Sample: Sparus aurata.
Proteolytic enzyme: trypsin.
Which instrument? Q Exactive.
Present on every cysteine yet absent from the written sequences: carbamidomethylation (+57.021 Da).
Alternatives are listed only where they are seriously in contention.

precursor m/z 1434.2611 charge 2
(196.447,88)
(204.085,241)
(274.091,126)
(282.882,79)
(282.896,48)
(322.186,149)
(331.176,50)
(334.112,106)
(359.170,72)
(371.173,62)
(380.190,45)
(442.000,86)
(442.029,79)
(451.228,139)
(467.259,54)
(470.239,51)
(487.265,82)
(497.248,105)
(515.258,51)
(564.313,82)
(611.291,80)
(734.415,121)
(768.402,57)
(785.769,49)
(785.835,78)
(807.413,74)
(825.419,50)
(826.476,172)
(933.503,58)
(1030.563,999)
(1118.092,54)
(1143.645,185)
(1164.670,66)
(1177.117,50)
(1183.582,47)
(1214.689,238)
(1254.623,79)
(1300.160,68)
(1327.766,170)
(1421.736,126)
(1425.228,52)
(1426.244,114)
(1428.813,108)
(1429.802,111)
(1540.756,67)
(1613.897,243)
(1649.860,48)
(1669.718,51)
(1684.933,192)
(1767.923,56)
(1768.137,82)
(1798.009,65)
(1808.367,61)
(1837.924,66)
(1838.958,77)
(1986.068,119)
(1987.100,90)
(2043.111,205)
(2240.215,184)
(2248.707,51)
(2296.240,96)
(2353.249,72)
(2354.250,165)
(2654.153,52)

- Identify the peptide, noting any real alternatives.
  GPGFGVGGPVGGMLAGQTIALPAQGLIEFR (very strong, 99%)

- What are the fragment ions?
  322.19 -> y2 | 331.18 -> a4 | 359.17 -> b4 | 451.23 -> y3 | 467.26 -> int(PAQGL) | 487.27 -> a6 | 497.25 -> b6-H2O | 515.26 -> b6 | 564.31 -> y4 | 611.29 -> b8-H2O | 734.42 -> y6 | 807.41 -> b10-H2O | 825.42 -> b10 | 933.50 -> y8 | 1030.56 -> y9 | 1143.65 -> y10 | 1177.12 -> y24(2+) | 1183.58 -> b14 | 1214.69 -> y11 | 1254.62 -> b15 | 1327.77 -> y12 | 1428.81 -> y13 | 1540.76 -> b18 | 1613.90 -> y15 | 1684.93 -> y16 | 1798.01 -> y17 | 1986.07 -> y19 | 2043.11 -> y20 | 2296.24 -> y23 | 2353.25 -> y24 | 2354.25 -> y24 isotope

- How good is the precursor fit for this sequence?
  Referenced to the computed m/z of 1434.2655, the error is -3.0 ppm.

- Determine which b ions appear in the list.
  b4, b6, b10, b14, b15 and b18.